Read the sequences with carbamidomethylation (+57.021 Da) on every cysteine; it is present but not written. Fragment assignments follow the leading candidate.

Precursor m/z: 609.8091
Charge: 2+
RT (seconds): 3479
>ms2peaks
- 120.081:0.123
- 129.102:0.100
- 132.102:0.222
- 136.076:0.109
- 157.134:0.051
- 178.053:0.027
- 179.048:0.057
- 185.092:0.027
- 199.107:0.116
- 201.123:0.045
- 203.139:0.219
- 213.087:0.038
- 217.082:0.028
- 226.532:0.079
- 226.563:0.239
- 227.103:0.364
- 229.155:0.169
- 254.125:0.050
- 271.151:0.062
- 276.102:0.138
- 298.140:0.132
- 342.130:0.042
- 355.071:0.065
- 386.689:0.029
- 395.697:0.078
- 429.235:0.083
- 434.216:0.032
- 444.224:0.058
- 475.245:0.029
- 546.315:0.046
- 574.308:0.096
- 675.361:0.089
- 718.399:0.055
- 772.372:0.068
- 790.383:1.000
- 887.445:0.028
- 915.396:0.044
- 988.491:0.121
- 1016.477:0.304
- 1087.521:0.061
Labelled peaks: 132.102: y1 +L, 203.139: y2 +A, 429.235: y4 +PE, 271.151: b2 +NR, 475.245: b4 +FG, 574.308: b5 +V, 675.361: b6 +T, 790.383: b7 +D, 395.697: b7++, 887.445: b8 +P, 444.224: b8++, 1016.477: b9 +E, 1087.521: b10 +A, 254.125: b2-NH3, 772.372: b7-H2O, 386.689: b7-H2O++, 546.315: a5, 988.491: a9, 185.092: DP-CO internal, 199.107: PE-CO internal, 201.123: VT internal, 213.087: DP internal, 217.082: TD internal, 227.103: PE internal, 298.140: PEA internal, 342.130: DPE internal, 120.081: imm. F
Suggested sequence: NRFGVTDPEAL (near certain)
Chemical formula: C53H83N15O18 | Calculated mass: 1217.6041 Da | Precursor mass error: -0.3 ppm | Share of listed intensity explained: 75% | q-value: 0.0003 | Taxon: Fervidobacterium changbaicum | Stretches of unproven order: N1-R2, F3-G4

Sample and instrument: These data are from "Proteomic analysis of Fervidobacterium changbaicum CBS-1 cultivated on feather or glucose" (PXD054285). Species: Fervidobacterium changbaicum. Conditions of this sample: strain: CBS-1; genome: CP026721. The digestion used trypsin. The instrument used was Orbitrap Exploris 480.